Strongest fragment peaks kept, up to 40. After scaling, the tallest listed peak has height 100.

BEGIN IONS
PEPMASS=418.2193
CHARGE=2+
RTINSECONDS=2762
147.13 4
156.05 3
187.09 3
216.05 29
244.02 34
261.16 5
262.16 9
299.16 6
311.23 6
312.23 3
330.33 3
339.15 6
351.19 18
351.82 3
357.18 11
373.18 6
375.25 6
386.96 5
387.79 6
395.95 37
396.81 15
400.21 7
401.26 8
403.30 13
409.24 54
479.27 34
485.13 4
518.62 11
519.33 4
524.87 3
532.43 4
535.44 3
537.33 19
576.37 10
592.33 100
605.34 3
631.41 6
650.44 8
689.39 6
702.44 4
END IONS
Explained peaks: 147.13 y1 | 351.19 y3 | 479.27 y4 | 592.33 y5 | 244.02 b2 | 357.18 b3 | 485.13 b4 | 689.39 b6 | 339.15 b3-H2O | 216.05 a2 | 409.24 parent-H2O^2
Putative peptide: [Carbamidomethyl]-DAIQGFK
Estimated confidence: 45%
Lower-ranked matches: none of these - 55%
Neutral mass: 834.424 Da

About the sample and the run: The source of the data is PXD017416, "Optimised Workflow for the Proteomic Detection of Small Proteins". Sample: Bacillus subtilis subsp. subtilis str. 168. Recorded for this sample: strain: 168 trp+; material: cells; extract: Lys-C digest; method: LTQ Orbitrap Elite, CID. Fragmentation technique: CID. MS2 resolution: low (0.5 m/z tolerance).